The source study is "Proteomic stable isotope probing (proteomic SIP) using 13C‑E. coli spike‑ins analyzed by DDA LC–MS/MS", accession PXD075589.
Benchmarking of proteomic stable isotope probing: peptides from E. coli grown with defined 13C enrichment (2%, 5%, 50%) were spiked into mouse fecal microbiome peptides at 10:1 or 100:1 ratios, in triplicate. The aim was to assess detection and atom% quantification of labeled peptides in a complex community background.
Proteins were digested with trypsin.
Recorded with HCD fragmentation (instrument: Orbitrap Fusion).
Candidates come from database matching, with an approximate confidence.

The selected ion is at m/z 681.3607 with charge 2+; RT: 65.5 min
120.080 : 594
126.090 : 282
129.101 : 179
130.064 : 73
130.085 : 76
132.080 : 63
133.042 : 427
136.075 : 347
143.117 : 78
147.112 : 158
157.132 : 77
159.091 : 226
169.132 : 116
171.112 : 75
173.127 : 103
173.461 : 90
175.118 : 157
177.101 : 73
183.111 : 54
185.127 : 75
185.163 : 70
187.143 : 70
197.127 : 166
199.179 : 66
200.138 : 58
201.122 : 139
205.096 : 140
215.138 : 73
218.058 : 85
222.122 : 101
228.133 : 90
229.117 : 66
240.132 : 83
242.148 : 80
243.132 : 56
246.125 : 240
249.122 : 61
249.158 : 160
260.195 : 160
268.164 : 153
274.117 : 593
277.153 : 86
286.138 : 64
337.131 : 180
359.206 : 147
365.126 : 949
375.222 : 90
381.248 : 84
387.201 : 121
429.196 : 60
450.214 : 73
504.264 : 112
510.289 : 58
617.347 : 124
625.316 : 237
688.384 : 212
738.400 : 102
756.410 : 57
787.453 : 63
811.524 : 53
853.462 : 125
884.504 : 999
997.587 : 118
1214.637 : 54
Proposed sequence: FGC[Carbamidomethyl]LPVALEDLK
Confidence: near certain, 99%
Lower-ranked matches: none found
Molecular formula: C62H100N14O18S
Mass error: +0.6 ppm
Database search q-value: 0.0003
Residues whose order the peaks leave open: none
Ion assignments: 120.08 -> imm F | 129.10 -> y1-H2O+ | 130.09 -> y1-NH3+ | 133.04 -> imm C(cam) | 143.12 -> internal VA-CO | 147.11 -> y1+ | 157.13 -> internal AL-CO | 169.13 -> internal PV-CO | 171.11 -> internal VA | 177.10 -> a2+ | 185.13 -> internal AL | 197.13 -> internal PV | 201.12 -> internal DL-CO | 205.10 -> b2+ | 215.14 -> internal LE-CO | 218.06 -> internal GC[Carbamidomethyl] | 229.12 -> internal DL | 243.13 -> internal LE | 260.20 -> y2+ | 268.16 -> internal PVA | 337.13 -> a3+ | 365.13 -> b3+ | 375.22 -> y3+ | 381.25 -> internal LPVA | 429.20 -> internal ALED | 504.26 -> y4+ | 510.29 -> internal PVALE | 617.35 -> y5+ | 625.32 -> internal PVALED | 688.38 -> y6+ | 787.45 -> y7+ | 884.50 -> y8+ | 997.59 -> y9+ | 1214.64 -> y11+